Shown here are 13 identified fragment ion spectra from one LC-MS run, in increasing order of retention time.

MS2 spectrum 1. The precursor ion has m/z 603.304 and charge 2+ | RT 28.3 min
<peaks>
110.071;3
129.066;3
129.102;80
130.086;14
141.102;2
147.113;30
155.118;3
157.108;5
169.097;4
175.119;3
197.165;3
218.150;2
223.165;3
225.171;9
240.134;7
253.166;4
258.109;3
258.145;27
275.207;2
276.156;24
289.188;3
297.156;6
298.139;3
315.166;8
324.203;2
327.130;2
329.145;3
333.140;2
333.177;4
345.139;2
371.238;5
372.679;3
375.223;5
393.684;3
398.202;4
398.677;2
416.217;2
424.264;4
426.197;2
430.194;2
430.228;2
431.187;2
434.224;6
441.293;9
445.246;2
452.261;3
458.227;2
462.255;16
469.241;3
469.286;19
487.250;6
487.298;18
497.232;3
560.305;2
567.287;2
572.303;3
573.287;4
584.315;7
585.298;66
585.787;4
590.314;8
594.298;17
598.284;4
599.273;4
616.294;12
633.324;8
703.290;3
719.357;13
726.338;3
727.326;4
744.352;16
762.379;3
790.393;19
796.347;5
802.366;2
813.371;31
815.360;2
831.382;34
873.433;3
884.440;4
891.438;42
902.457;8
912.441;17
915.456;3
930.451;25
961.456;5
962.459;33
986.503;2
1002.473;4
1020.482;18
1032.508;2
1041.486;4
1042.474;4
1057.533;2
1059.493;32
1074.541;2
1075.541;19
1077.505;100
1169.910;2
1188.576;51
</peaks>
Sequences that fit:
#1 KGETAEQSVEK: 0.99
Mods: none
Matched intensity: 64%
Cleavages seen: 10 of 10
Labelled peaks: y_1 147.113 | y_2 276.156 | y_3 375.223 | y_4 462.255 | y_5 590.314 | y_6 719.357 | y_7 790.393 | y_8 891.438 | y_9 1020.482 | y_10 1077.505 | b_3 315.166 | b_4 416.217 | b_5 487.250 | b_6 616.294 | b_7 744.352 | b_7^2 372.679 | b_8 831.382 | b_9 930.451 | b_10 1059.493 | y_1-H2O 129.102 | y_1-NH3 130.086 | y_2-H2O 258.145 | y_5-H2O 572.303 | y_5-NH3 573.287 | y_8-H2O 873.433 | y_9-H2O 1002.473 | b_2-NH3 169.097 | b_3-H2O 297.156 | b_3-NH3 298.139 | b_4-H2O 398.202 | b_5-H2O 469.241 | b_6-H2O 598.284 | b_7-H2O 726.338 | b_7-NH3 727.326 | b_8-H2O 813.371 | b_9-H2O 912.441 | b_10-H2O 1041.486 | b_10-NH3 1042.474 | a_9 902.457 | p-H2O^2 594.298 | int. EQ 258.109 | int. EQS-H2O 327.130 | int. AEQ 329.145 | int. EQS 345.139 | int. TAEQ 430.194

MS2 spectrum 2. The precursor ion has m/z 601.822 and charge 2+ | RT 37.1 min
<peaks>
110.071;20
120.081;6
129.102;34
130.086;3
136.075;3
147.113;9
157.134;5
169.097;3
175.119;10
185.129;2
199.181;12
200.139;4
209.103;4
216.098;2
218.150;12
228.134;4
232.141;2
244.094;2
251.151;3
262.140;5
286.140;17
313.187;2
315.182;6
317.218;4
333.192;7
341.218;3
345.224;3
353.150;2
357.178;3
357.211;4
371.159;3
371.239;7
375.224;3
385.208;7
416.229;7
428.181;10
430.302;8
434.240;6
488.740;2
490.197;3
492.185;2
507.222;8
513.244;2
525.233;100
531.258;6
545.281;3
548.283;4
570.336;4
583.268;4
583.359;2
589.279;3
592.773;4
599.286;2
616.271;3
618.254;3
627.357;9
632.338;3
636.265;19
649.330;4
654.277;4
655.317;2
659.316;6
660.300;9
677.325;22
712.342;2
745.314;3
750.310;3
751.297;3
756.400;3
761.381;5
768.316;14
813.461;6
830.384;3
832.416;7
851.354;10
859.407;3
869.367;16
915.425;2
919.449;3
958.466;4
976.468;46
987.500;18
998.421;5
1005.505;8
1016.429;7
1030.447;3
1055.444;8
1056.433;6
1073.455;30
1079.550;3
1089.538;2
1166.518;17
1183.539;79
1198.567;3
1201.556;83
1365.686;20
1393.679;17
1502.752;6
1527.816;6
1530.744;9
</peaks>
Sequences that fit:
#1 LIGSAEEEAKR: 0.90
Mods: none
Matched intensity: 10%
Cleavages seen: 7 of 10
Labelled peaks: y_1 175.119 | y_5 632.338 | y_6 761.381 | y_7 832.416 | y_8 919.449 | y_9 976.468 | y_9^2 488.740 | y_10^2 545.281 | y_9-H2O 958.466 | a_2 199.181
Probably mixed in: TNRDEEQPARPVHNEGPQIGR [z=4] - b_2 216.098 | y_2 232.141 | y_3 345.224 | y_5 570.336 | b_5 616.271 | y_6 627.357 | b_6 745.314 | y_7 756.400 | b_12 1393.679 | y_14 1527.816 | b_13 1530.744

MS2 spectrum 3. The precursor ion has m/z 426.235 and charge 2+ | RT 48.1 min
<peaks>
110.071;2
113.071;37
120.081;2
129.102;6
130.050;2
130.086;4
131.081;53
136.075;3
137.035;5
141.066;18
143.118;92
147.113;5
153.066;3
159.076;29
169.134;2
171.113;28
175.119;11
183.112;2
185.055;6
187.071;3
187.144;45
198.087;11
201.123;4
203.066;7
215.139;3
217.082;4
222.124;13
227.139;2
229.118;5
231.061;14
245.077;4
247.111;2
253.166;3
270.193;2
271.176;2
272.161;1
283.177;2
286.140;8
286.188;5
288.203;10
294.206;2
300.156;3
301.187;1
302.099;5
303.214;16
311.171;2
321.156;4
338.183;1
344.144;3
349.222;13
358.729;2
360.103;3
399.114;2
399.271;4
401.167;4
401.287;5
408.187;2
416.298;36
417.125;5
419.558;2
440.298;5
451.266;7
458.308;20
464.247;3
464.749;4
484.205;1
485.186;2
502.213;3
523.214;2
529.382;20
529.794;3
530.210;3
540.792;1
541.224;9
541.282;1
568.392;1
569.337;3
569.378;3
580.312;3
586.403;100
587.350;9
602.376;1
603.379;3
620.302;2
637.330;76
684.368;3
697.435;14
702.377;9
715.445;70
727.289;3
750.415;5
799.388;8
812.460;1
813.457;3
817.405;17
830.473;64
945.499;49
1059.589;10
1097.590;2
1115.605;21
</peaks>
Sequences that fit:
#1 TLGEIYR: 0.90
Mods: none
Matched intensity: 14%
Cleavages seen: 6 of 6
Labelled peaks: y_1 175.119 | y_2 338.183 | y_3 451.266 | y_4 580.312 | y_5 637.330 | y_6 750.415 | b_2 215.139 | b_3 272.161 | y_2-NH3 321.156 | y_5-NH3 620.302 | a_2 187.144 | imm Y 136.075
Probably mixed in: GTGLDDEGLIRK [z=3] - y_1 147.113 | b_2 159.076 | y_2 303.214 | y_3 416.298 | y_4 529.382 | y_5 586.403 | y_6 715.445 | y_7 830.473 | y_8 945.499 | y_10 1115.605

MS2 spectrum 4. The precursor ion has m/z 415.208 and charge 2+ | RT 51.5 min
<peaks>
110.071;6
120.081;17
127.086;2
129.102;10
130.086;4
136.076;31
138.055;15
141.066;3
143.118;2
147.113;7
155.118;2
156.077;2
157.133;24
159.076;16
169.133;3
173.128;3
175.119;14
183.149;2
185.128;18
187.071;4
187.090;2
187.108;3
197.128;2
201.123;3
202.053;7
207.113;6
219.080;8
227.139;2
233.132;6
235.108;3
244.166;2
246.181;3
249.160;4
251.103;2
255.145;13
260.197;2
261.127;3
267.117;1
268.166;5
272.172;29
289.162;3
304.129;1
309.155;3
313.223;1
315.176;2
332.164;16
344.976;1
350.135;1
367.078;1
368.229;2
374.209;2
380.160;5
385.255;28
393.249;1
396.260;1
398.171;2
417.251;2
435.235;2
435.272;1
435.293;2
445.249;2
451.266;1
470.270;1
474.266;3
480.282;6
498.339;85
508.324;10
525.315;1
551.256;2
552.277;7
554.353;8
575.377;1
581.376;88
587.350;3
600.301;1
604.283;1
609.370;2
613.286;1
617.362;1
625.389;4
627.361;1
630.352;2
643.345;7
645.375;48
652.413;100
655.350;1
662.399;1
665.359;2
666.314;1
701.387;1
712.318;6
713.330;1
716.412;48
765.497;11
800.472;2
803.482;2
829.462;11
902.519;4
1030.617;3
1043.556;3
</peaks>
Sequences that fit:
#1 DAYSFVK: 0.90
Mods: none
Matched intensity: 13%
Cleavages seen: 5 of 6
Labelled peaks: y_1 147.113 | y_2 246.181 | y_3 393.249 | y_4 480.282 | y_5 643.345 | b_2 187.071 | b_3 350.135 | y_1-H2O 129.102 | y_1-NH3 130.086 | a_2 159.076 | imm F 120.081 | imm Y 136.076
Probably mixed in: IAM(ox)IIPR [z=2] - y_1 175.119 | b_2 185.128 | y_2 272.172 | b_3 332.164 | y_3 385.255 | b_4 445.249 | y_4 498.339 | y_5 645.375 | y_6 716.412

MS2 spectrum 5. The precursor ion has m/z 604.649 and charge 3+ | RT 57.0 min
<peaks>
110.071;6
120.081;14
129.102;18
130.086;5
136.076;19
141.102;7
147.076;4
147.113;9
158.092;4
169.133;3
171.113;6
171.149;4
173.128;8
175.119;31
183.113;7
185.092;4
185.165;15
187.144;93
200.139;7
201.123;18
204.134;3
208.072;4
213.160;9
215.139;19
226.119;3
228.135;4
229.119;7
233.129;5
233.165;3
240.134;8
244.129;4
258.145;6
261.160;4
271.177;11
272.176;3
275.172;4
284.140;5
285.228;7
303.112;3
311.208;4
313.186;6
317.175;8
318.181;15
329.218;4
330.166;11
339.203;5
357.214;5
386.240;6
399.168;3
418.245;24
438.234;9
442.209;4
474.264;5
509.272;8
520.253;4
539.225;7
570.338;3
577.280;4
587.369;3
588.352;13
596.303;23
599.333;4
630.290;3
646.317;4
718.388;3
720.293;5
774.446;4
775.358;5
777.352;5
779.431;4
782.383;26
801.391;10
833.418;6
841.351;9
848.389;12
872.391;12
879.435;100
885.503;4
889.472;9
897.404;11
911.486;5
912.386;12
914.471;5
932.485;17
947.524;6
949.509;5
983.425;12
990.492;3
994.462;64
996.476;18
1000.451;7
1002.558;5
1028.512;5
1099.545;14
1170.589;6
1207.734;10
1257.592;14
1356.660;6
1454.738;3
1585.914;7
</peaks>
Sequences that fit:
#1 VGSIVVGTVQGDMHDIGK: 0.90
Mods: none
Matched intensity: 12%
Cleavages seen: 8 of 17
Labelled peaks: y_1 147.113 | y_2 204.134 | y_8 872.391 | y_9 1000.451 | y_12 1257.592 | y_13 1356.660 | b_3 244.129 | b_4 357.214 | b_17^2 833.418 | y_1-NH3 130.086 | y_9-NH3 983.425 | b_3-H2O 226.119 | b_4-H2O 339.203 | a_2 129.102 | a_4 329.218 | imm H 110.071
Probably mixed in: TIDPWSAYQK [z=2] - b_2 215.139 | y_2 275.172 | b_3 330.166 | y_3 438.234 | y_4 509.272 | y_5 596.303 | y_6 782.383 | y_7 879.435 | y_8 994.462

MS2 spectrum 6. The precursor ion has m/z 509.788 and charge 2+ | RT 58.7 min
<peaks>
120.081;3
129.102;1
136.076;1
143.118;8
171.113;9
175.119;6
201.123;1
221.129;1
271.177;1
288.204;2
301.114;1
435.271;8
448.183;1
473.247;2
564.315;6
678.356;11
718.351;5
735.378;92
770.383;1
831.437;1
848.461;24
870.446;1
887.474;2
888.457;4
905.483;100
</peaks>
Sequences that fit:
#1 IGIGNEFIR: 0.99
Mods: none
Matched intensity: 97%
Cleavages seen: 8 of 8
Labelled peaks: y_1 175.119 | y_2 288.204 | y_3 435.271 | y_4 564.315 | y_5 678.356 | y_6 735.378 | y_7 848.461 | y_8 905.483 | b_2 171.113 | y_2-NH3 271.177 | y_6-NH3 718.351 | y_7-NH3 831.437 | y_8-H2O 887.474 | y_8-NH3 888.457 | a_2 143.118 | int. GNE 301.114 | int. GNEF 448.183 | imm F 120.081

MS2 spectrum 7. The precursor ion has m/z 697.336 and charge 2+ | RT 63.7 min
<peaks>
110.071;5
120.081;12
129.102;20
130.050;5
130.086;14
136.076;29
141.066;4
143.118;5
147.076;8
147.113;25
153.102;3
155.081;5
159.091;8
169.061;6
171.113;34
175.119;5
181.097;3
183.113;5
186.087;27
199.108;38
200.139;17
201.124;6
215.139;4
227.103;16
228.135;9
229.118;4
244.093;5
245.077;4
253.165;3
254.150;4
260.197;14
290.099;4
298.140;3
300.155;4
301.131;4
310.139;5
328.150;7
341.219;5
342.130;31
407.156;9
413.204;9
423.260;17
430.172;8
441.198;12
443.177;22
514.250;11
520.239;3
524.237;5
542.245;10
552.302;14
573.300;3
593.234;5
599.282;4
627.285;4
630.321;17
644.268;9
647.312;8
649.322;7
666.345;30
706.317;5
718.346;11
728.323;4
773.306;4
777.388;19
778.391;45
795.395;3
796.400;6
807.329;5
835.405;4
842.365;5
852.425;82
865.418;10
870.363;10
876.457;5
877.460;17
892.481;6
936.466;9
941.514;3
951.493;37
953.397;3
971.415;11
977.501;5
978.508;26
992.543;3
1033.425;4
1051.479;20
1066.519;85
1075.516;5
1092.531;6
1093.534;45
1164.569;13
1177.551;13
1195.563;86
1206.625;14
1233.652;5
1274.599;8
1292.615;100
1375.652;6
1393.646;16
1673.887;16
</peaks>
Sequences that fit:
#1 TPEDVWNEYLK: 0.99
Mods: none
Matched intensity: 61%
Cleavages seen: 10 of 10
Labelled peaks: y_1 147.113 | y_2 260.197 | y_3 423.260 | y_4 552.302 | y_5 666.345 | y_6 852.425 | y_7 951.493 | y_8 1066.519 | y_9 1195.563 | y_10 1292.615 | b_2 199.108 | b_3 328.150 | b_4 443.177 | b_5 542.245 | b_6 728.323 | b_7 842.365 | b_8 971.415 | y_1-H2O 129.102 | y_1-NH3 130.086 | y_5-NH3 649.322 | y_6-NH3 835.405 | y_9-H2O 1177.551 | y_10-H2O 1274.599 | b_2-H2O 181.097 | b_3-H2O 310.139 | b_5-H2O 524.237 | b_8-H2O 953.397 | a_2 171.113 | a_3 300.155 | a_5 514.250 | int. PE 227.103 | int. NE 244.093 | int. ED 245.077 | int. WN 301.131 | int. PED 342.130 | int. NEY 407.156 | int. WNE 430.172 | int. PEDV 441.198 | int. NEYL 520.239 | int. WNEY 593.234 | imm Y 136.076 | imm W 159.091
Probably mixed in: NLLDAFAGESQAR [z=2] - y_1 175.119 | b_2 228.135 | b_3 341.219 | y_6 647.312 | y_7 718.346 | y_8 865.418 | y_10 1051.479 | y_11 1164.569

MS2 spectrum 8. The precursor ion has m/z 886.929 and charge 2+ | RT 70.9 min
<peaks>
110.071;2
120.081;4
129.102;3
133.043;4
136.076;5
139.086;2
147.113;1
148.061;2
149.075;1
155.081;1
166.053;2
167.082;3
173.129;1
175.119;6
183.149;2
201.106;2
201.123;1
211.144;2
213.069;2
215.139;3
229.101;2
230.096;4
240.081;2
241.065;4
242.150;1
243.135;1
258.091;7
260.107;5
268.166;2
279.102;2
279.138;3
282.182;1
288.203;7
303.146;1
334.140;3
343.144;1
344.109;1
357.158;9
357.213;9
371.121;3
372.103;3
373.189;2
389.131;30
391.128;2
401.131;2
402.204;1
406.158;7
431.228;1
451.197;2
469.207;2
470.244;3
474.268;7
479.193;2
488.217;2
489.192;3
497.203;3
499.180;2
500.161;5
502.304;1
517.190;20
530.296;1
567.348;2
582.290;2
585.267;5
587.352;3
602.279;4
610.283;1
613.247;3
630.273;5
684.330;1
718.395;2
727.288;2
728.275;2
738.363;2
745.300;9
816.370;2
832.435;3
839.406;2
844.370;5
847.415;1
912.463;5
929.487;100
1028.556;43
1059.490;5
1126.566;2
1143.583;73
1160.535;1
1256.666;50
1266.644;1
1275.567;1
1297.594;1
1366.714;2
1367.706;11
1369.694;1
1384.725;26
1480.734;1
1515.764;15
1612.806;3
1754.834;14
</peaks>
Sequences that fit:
#1 C(cam)PMQIDVPNMIGELR: 0.99
Mods: carbamidomethylation on C1
Matched intensity: 80%
Cleavages seen: 13 of 14
Labelled peaks: y_1 175.119 | y_2 288.203 | y_4 474.268 | y_5 587.352 | y_6 718.395 | y_7 832.435 | y_8 929.487 | y_9 1028.556 | y_10 1143.583 | y_11 1256.666 | y_12 1384.725 | y_13 1515.764 | y_14 1612.806 | b_2 258.091 | b_3 389.131 | b_4 517.190 | b_5 630.273 | b_6 745.300 | b_7 844.370 | y_8-NH3 912.463 | y_10-NH3 1126.566 | y_12-H2O 1366.714 | y_12-NH3 1367.706 | b_2-H2O 240.081 | b_3-H2O 371.121 | b_4-H2O 499.180 | b_4-NH3 500.161 | b_5-NH3 613.247 | b_6-H2O 727.288 | b_6-NH3 728.275 | a_1 133.043 | a_2 230.096 | a_4 489.192 | a_5 602.279 | a_7 816.370 | int. PM-CO 201.106 | int. EL-CO 215.139 | int. PM 229.101 | int. QI 242.150 | int. EL 243.135 | int. MQ 260.107 | int. PNM 343.144 | int. PMQ 357.158 | int. MQI 373.189 | int. PMQI 470.244 | int. MQID 488.217 | int. PMQID 585.267

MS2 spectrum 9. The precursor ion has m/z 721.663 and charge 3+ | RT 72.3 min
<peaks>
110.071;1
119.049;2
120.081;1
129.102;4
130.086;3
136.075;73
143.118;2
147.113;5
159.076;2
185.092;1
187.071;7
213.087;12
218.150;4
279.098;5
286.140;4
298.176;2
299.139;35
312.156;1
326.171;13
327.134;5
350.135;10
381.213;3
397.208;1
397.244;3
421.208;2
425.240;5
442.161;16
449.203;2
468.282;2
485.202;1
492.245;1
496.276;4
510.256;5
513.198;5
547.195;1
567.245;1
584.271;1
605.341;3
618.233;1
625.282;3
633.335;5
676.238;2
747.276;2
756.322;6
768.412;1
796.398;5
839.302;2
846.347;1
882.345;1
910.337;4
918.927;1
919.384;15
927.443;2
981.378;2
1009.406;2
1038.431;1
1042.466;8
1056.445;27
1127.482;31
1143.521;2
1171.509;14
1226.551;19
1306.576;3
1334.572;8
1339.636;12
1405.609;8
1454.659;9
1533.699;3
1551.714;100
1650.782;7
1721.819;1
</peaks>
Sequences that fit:
#1 YYDAVPDIVAHYMDEYAK: 0.99
Mods: none
Matched intensity: 84%
Cleavages seen: 16 of 17
Labelled peaks: y_1 147.113 | y_2 218.150 | y_3 381.213 | y_4 510.256 | y_5 625.282 | y_6 756.322 | y_7 919.384 | y_8 1056.445 | y_9 1127.482 | y_10 1226.551 | y_11 1339.636 | y_12 1454.659 | y_13 1551.714 | y_14 1650.782 | y_15 1721.819 | y_16^2 918.927 | b_2 327.134 | b_3 442.161 | b_4 513.198 | y_1-H2O 129.102 | y_1-NH3 130.086 | y_4-H2O 492.245 | y_8-H2O 1038.431 | y_13-H2O 1533.699 | a_2 299.139 | a_4 485.202 | int. DA-CO 159.076 | int. PD-CO 185.092 | int. DA 187.071 | int. PD 213.087 | int. YD 279.098 | int. DAV 286.140 | int. VPD 312.156 | int. PDI 326.171 | int. YDA 350.135 | int. VPDI 425.240 | int. YDAV 449.203 | int. PDIVA 496.276 | int. HYMD 547.195 | int. PDIVAH 633.335 | imm H 110.071 | imm Y 136.075

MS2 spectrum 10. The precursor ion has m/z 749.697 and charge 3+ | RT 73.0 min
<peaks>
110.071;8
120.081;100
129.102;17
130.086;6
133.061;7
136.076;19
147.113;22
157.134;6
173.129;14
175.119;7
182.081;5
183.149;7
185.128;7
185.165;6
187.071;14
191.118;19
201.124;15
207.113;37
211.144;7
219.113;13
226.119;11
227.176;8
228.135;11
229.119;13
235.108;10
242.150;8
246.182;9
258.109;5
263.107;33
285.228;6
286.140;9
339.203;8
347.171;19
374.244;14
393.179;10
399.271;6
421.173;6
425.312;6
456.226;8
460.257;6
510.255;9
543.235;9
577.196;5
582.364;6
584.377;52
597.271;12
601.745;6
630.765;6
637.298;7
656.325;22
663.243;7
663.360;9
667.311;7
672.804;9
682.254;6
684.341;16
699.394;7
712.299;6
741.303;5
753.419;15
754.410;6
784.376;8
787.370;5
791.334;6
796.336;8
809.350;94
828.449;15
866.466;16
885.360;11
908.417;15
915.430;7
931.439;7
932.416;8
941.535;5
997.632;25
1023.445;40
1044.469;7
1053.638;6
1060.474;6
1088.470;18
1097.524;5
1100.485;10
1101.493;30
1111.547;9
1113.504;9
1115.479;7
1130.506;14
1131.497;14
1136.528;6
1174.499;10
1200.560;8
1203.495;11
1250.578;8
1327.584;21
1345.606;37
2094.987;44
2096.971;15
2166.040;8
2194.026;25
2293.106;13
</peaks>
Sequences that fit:
#1 IQGEEVPLMNLDVPDGFMDK: 0.99
Mods: none
Matched intensity: 31%
Cleavages seen: 12 of 19
Labelled peaks: y_1 147.113 | y_3 393.179 | y_5 597.271 | y_6 712.299 | y_7 809.350 | y_8 908.417 | y_9 1023.445 | y_10 1136.528 | y_11 1250.578 | b_2 242.150 | b_6 656.325 | b_8 866.466 | b_10 1111.547 | y_1-H2O 129.102 | y_1-NH3 130.086 | y_7-H2O 791.334 | y_14-H2O^2 787.370 | int. PLMN 456.226 | int. PDGFMD 663.243 | int. PLMNLD 684.341 | imm F 120.081

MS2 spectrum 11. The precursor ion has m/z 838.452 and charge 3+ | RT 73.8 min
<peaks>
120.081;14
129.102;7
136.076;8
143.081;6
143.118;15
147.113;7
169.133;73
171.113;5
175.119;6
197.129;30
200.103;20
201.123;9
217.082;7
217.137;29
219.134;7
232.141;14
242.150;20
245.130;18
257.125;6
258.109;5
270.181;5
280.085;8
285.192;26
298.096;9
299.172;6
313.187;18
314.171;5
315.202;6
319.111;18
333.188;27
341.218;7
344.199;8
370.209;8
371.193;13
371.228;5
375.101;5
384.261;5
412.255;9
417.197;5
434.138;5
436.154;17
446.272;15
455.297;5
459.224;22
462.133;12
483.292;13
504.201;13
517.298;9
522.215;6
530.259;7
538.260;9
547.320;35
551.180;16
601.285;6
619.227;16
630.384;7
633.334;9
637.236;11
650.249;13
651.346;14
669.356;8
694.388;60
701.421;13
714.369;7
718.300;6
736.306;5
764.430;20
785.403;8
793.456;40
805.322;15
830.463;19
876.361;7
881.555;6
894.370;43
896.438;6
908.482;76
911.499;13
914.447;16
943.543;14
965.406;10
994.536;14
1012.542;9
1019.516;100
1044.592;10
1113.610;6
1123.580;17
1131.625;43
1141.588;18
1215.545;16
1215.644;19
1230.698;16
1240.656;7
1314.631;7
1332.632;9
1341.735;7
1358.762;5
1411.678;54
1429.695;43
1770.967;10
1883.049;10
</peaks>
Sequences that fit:
#1 IQEETLAELQQVSTLEALQELK: 0.99
Mods: none
Matched intensity: 16%
Cleavages seen: 16 of 21
Labelled peaks: y_1 147.113 | y_4 517.298 | y_5 630.384 | y_6 701.421 | y_7 830.463 | y_8 943.543 | y_9 1044.592 | y_10 1131.625 | y_11 1230.698 | y_12 1358.762 | b_2 242.150 | b_3 371.193 | b_5 601.285 | b_6 714.369 | b_7 785.403 | b_8 914.447 | y_1-H2O 129.102 | y_3-H2O 371.228 | y_10-H2O 1113.610 | y_12-NH3 1341.735 | b_8-H2O 896.438

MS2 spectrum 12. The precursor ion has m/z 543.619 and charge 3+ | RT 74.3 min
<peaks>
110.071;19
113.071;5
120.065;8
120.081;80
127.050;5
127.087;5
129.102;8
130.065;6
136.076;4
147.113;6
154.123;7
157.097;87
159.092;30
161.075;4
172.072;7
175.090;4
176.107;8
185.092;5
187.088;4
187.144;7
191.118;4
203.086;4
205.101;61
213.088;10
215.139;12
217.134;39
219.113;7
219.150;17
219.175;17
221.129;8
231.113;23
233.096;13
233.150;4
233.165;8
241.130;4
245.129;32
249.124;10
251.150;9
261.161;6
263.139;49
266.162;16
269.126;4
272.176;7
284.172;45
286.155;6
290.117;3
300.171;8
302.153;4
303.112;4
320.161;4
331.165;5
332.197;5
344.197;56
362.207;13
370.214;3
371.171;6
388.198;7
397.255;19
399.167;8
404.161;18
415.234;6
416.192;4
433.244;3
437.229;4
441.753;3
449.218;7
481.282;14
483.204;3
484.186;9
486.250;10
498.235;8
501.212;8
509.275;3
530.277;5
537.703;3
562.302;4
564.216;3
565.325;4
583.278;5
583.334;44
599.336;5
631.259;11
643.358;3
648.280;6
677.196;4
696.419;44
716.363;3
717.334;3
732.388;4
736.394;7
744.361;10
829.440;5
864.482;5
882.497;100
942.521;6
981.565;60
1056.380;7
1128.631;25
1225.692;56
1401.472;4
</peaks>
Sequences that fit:
#1 TMGNPFVWIWLHK: 0.99
Mods: none
Matched intensity: 64%
Cleavages seen: 11 of 12
Labelled peaks: y_1 147.113 | y_2 284.172 | y_3 397.255 | y_4 583.334 | y_5 696.419 | y_6 882.497 | y_6^2 441.753 | y_7 981.565 | y_8 1128.631 | y_9 1225.692 | b_2 233.096 | b_3 290.117 | b_4 404.161 | b_5 501.212 | b_6 648.280 | y_1-H2O 129.102 | y_2-H2O 266.162 | y_4-H2O 565.325 | y_6-NH3^2 433.244 | b_5-H2O 483.204 | b_5-NH3 484.186 | b_6-NH3 631.259 | a_2 205.101 | int. GN 172.072 | int. PF-CO 217.134 | int. PF 245.129 | int. LH 251.150 | int. GNP 269.126 | int. WI-CO 272.176 | int. VW 286.155 | int. WI 300.171 | int. MGN 303.112 | int. PFV 344.197 | int. GNPF 416.192 | int. WLH 437.229 | int. WIW 486.250 | int. PFVW 530.277 | int. WIWL 599.336 | int. PFVWI 643.358 | int. PFVWIW 829.440 | imm H 110.071 | imm F 120.081 | imm W 159.092

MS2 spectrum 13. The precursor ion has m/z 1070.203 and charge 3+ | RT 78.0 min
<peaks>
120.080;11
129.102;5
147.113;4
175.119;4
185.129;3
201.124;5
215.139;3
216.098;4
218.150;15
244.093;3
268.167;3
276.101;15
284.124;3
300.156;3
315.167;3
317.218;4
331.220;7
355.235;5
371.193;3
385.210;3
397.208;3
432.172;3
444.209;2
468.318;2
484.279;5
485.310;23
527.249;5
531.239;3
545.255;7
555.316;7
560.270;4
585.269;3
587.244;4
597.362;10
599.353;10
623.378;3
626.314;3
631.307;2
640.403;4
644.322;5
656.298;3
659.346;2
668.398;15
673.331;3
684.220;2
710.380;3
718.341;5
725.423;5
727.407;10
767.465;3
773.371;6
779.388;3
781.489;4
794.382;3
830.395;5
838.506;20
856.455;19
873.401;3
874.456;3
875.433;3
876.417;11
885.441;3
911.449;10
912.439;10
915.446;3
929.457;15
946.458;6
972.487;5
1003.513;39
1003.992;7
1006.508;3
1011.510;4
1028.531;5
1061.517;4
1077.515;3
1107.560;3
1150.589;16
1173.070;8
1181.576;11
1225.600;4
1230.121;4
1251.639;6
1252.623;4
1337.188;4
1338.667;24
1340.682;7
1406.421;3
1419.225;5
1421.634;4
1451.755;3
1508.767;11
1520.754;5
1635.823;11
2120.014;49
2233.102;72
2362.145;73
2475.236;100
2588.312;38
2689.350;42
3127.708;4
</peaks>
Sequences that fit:
#1 LSNTEVEGVVQSLTNEGISTFFEQNPAVAK: 0.98
Mods: none
Matched intensity: 31%
Cleavages seen: 21 of 29
Labelled peaks: y_1 147.113 | y_2 218.150 | y_3 317.218 | y_5 485.310 | y_6 599.353 | y_7 727.407 | y_8 856.455 | y_9 1003.513 | y_10 1150.589 | y_11 1251.639 | y_11^2 626.314 | y_12 1338.667 | y_13 1451.755 | y_14 1508.767 | b_2 201.124 | b_3 315.167 | b_5 545.255 | b_6 644.322 | b_7 773.371 | b_8 830.395 | b_9 929.457 | b_10 1028.531 | y_1-H2O 129.102 | y_7-NH3 710.380 | b_5-H2O 527.249 | b_9-H2O 911.449 | b_9-NH3 912.439 | b_10-NH3 1011.510 | b_12-H2O 1225.600 | int. PAV 268.167 | int. EGI 300.156 | int. VEGV 385.210 | int. SNTE 432.172 | int. NTEV 444.209 | imm F 120.080

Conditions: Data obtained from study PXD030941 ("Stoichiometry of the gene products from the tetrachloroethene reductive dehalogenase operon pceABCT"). The digest was prepared with trypsin. Source instrument: Orbitrap Exploris 480.